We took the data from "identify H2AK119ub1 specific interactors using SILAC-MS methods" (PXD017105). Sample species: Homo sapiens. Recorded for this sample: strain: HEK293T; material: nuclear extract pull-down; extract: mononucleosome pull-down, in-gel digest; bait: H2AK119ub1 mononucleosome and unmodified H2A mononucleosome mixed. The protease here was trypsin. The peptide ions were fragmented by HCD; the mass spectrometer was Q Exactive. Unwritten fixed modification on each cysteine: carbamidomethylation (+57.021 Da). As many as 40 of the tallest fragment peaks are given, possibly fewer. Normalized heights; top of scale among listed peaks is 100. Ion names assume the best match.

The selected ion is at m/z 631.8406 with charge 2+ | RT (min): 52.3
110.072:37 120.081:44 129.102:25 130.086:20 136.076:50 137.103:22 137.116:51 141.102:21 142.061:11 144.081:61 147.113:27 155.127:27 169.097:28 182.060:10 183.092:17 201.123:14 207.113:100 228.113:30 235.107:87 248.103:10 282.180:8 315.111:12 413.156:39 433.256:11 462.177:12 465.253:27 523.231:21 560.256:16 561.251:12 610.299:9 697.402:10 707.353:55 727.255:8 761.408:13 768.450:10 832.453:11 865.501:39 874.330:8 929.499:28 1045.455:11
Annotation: F immonium = 120.081; Y immonium = 136.076; y1-H2O = 137.116; y1 = 155.127; a2 = 207.113; b2 = 235.107; internal PAL = 282.180; y8-CH4SO^2 = 433.256; y8^2 = 465.253; y6 = 761.408; y7-CH4SO = 768.450; y7 = 832.453; y8-CH4SO = 865.501; y8 = 929.499
Leading candidate: AYVPALQM[+15.9949]AFK[+8.0142] (firm, 99%)
Formula: C53[13C]6H91N11[15N]2O15S; Share of listed intensity explained: 48%; From protein: DNA-dependent protein kinase catalytic subunit (PRKDC, P78527); Protein positions: 747-757; Organism: Homo sapiens; Precursor neutral mass: 1261.667 Da